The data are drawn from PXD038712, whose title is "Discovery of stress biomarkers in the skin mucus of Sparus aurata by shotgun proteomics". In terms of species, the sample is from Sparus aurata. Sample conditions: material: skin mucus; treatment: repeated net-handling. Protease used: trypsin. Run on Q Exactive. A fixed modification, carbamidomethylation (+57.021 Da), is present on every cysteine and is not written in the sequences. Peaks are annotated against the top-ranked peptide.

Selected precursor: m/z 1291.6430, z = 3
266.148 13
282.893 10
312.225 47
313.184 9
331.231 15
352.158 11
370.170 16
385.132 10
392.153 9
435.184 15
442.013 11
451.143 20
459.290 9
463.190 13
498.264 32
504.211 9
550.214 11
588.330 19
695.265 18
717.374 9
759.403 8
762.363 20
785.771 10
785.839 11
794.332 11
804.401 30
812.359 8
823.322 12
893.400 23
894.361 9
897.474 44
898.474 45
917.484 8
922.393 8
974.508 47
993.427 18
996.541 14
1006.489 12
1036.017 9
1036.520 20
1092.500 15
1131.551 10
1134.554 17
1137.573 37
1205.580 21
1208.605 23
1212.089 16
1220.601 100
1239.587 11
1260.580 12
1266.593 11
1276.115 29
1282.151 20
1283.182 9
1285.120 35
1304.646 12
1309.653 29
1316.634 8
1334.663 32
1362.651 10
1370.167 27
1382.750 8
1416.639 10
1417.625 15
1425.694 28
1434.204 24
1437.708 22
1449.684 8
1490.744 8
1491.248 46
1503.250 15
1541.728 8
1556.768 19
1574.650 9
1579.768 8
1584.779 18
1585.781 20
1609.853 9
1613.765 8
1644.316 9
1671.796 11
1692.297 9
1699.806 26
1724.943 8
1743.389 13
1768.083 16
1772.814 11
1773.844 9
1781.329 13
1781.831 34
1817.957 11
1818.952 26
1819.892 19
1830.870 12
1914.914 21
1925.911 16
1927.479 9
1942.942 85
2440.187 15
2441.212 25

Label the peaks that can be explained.
m/z 331.231: y3
m/z 459.290: y4
m/z 588.330: y5
m/z 717.374: y6
m/z 804.401: y7
m/z 917.484: y8
m/z 974.508: y9
m/z 1137.573: y10
m/z 1208.605: y11
m/z 1309.653: y12
m/z 1437.708: y13
m/z 1584.779: y14
m/z 1942.942: y17
m/z 1036.017: y18(2+)
m/z 2440.187: y22
m/z 1220.601: y22(2+)
m/z 1285.120: y23(2+)
m/z 1334.663: y24(2+)
m/z 1370.167: y25(2+)
m/z 1434.204: y26(2+)
m/z 1490.744: y27(2+)
m/z 1613.765: y29(2+)
m/z 1699.806: y31(2+)
m/z 1781.329: y32(2+)
m/z 1830.870: y33(2+)
m/z 312.225: b3
m/z 762.363: b7
m/z 893.400: b8
m/z 1006.489: b9
m/z 1134.554: b10
m/z 1205.580: b11
m/z 1304.646: b12
m/z 1925.911: y17-17
m/z 1212.089: y22-17(2+)
m/z 1276.115: y23-18(2+)
m/z 1425.694: y26-17(2+)
m/z 1772.814: y32-17(2+)
m/z 313.184: int. LQA
m/z 370.170: int. PNSA
m/z 435.184: int. VYGD
m/z 451.143: int. YGDD
m/z 498.264: int. PNSAK
m/z 1036.520: y18(2+) isotope
m/z 1585.781: y14 isotope
m/z 1781.831: y32(2+) isotope

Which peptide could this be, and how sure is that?
IVVYGDDMLQAVEPNSAKPFNFQTAYGLSEEQALK - firm

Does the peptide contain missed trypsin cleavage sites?
Missed sites: 0.

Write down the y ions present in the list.
y3, y4, y5, y6, y7, y8, y9, y10, y11, y12, y13, y14, y17, y18, y22, y23, y24, y25, y26, y27, y29, y31, y32 and y33.

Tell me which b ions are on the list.
b3, b7, b8, b9, b10, b11 and b12.